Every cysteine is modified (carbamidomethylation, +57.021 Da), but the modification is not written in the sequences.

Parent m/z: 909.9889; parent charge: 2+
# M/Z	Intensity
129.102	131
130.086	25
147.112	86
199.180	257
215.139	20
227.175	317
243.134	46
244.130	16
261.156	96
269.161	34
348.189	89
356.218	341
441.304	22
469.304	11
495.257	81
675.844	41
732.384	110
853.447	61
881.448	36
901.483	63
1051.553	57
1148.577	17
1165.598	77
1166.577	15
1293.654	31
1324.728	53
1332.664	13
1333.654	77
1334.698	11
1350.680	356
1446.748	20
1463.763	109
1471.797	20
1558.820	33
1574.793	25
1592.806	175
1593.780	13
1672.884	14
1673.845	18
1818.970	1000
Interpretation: ILEIGQNGIRTEFSNK (0.99)
Mods: none
Molecular formula: C79H131N23O26
Cleavages seen: 12 of 15
Neutral mass: 1817.963 Da
Peak annotations: 147.112 y(1); 261.156 y(2); 348.189 y(3); 495.257 y(4); 881.448 y(7); 1051.553 y(9); 1165.598 y(10); 1293.654 y(11); 1350.680 y(12); 675.844 y(12)++; 1463.763 y(13); 732.384 y(13)++; 1592.806 y(14); 853.447 y(15)++; 227.175 b(2); 356.218 b(3); 469.304 b(4); 1324.728 b(12); 1471.797 b(13); 1558.820 b(14); 1672.884 b(15); 129.102 y(1)-H2O; 130.086 y(1)-NH3; 244.130 y(2)-NH3; 1148.577 y(10)-NH3; 1332.664 y(12)-H2O; 1333.654 y(12)-NH3; 1446.748 y(13)-NH3; 1574.793 y(14)-H2O; 199.180 a(2); 441.304 a(4); 901.483 parent-NH3++; 1818.970 parent; 215.139 int LE-CO; 243.134 int LE

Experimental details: The sample was obtained from Nitrososphaera viennensis EN76. Experimental condition: strain: EN76; material: cells; treatment: copper limitation (TETA chelator); time: 13 days; extract: TRIzol protein extract. The protease used was trypsin. Data acquired on Q Exactive Plus. The peak lists were processed by MaxQuant, which moves fragments of known charge to their 1+ m/z.